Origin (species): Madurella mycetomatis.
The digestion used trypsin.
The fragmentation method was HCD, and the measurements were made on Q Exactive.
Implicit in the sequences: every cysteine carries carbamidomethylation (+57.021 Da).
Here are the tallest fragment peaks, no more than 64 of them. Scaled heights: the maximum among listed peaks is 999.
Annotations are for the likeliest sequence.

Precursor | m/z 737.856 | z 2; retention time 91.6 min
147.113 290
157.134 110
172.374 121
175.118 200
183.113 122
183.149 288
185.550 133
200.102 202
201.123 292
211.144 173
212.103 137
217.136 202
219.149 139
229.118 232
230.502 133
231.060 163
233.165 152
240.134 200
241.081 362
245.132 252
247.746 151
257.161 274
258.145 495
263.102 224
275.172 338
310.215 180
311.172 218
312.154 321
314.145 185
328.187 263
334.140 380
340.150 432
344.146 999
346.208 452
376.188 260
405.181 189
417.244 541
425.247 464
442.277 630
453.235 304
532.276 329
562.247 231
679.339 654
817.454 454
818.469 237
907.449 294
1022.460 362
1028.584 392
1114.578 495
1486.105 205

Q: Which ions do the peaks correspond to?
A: y1 +K at 147.113; y2 +Q at 275.172; y3 +A at 346.208; y4 +A at 417.244; y5 +D at 532.276; y6 +F at 679.339; y8 +DI at 907.449; b2 +(pyro)-QE at 241.081; b3 +V at 340.150; b4 +L at 453.235; y2-H2O at 257.161; y2-NH3 at 258.145; a3 at 312.154; internal VLD at 328.187; internal FDA at 334.140; internal LDD at 344.146; internal DIF at 376.188

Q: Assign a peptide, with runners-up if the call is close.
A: (pyro)-QEVLDDIFDAAQK (0.99)

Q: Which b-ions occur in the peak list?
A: b2, b3 and b4.